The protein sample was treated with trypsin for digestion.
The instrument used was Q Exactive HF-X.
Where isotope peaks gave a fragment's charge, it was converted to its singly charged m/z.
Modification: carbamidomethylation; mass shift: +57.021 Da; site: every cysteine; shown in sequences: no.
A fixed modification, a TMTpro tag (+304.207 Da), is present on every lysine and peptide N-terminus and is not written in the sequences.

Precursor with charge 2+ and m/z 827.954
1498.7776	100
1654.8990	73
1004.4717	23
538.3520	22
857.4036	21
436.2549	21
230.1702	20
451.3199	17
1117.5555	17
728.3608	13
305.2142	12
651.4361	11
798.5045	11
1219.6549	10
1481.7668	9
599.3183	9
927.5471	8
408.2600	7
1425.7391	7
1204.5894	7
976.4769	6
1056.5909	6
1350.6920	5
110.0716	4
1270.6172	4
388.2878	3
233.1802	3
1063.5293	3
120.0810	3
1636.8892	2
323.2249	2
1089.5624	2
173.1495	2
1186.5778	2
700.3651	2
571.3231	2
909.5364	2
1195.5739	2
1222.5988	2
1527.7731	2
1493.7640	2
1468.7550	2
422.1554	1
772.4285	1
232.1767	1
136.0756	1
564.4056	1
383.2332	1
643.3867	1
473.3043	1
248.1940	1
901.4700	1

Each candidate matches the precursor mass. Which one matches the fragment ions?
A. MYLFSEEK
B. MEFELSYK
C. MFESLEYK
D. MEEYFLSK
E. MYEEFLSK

Answer: E (MYEEFLSK). Matches among the b and y ions: 6 for A, 4 for B, 4 for C, 10 for D and 14 for E.

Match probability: 0.99
Annotation: 120.0810 F immonium, 136.0756 Y immonium, 305.2142 cleaved tag, 408.2600 a1, 422.1554 internal YEE, 436.2549 b1, 451.3199 y1, 538.3520 y2, 571.3231 a2, 599.3183 b2, 651.4361 y3, 700.3651 a3, 728.3608 b3, 798.5045 y4, 857.4036 b4, 909.5364 y5-H2O, 927.5471 y5, 976.4769 a5, 1004.4717 b5, 1056.5909 y6, 1089.5624 a6, 1117.5555 b6, 1186.5778 b7-H2O, 1204.5894 b7, 1219.6549 y7, 1654.8990 prec